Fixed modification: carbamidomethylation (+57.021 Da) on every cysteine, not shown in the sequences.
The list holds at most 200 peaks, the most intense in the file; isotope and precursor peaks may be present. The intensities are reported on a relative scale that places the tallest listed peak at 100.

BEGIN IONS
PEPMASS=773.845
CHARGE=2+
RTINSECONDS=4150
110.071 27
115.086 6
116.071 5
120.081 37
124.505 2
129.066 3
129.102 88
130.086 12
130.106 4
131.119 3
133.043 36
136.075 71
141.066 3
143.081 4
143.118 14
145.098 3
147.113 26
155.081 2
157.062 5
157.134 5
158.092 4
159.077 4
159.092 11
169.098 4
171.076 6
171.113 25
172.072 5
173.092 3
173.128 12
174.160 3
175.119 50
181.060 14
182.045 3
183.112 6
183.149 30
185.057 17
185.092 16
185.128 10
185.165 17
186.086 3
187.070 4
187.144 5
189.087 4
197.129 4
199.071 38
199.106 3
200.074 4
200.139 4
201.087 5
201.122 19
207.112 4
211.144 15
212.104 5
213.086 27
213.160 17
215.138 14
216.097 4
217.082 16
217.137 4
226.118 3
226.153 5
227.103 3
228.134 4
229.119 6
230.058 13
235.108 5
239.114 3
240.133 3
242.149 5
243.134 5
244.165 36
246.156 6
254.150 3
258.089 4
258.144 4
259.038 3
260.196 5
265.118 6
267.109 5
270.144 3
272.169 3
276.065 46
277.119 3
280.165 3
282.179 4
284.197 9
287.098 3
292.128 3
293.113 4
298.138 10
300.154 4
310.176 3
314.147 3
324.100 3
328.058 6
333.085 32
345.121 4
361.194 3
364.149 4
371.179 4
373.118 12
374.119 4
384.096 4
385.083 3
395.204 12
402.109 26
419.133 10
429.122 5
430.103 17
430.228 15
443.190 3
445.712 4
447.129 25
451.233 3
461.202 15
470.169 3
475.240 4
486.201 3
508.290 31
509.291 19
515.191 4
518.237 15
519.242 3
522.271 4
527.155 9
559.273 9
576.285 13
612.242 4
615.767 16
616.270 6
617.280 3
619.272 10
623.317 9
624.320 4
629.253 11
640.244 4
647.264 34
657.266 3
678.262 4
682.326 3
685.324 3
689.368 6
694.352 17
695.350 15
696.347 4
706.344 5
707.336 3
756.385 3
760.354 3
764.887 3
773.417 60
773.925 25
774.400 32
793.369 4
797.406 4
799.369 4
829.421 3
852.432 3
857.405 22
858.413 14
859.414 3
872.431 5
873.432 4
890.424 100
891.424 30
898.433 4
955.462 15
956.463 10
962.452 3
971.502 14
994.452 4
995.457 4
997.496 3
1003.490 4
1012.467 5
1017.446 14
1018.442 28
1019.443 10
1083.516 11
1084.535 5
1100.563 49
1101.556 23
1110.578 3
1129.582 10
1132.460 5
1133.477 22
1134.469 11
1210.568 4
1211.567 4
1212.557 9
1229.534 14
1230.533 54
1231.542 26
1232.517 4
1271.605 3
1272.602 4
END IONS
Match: CDGNPLPSFEGEPK (confidence 0.99)
Modified residues: only the fixed ones
Calculated mass: 1545.6770 Da
Intensity explained: 30%
Bonds covered: 10 of 13
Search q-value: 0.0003
Precursor neutral mass: 1545.675 Da
Order not shown by the fragments: C1-D2, P5-L6, G11-E12
Annotation:
  147.113 y1
  244.165 y2
  430.228 y4
  559.273 y5
  706.344 y6
  793.369 y7
  890.424 y8
  445.712 y8 2+
  1100.563 y10
  276.065 b2
  333.085 b3
  447.129 b4
  657.266 b6
  129.102 y1-H2O
  130.086 y1-NH3
  226.153 y2-H2O
  685.324 y13-NH3 2+
  429.122 b4-H2O
  430.103 b4-NH3
  527.155 b5-NH3
  640.244 b6-NH3
  133.043 a1
  419.133 a4
  287.098 internal DGN
  364.149 internal SFE
  461.202 internal PSFE
  647.264 internal PSFEGE
  120.081 Imm-F
  130.106 y1-H2O 13C
  891.424 y8 13C

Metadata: Multi-omics study (metagenomics, metatranscriptomics, metabolomics and metaproteomics) of fecal microbiomes from people with Parkinson's disease, people with idiopathic REM sleep behaviour disorder (a prodrome of Parkinson's disease) and healthy controls. These runs are label-free metaproteomics of stool samples, aimed at functional differences of the gut microbiome between the groups. Recorded for this sample: organism: human gut metagenome; material: feces. The proteins had been digested by trypsin. Measured on Q Exactive HF.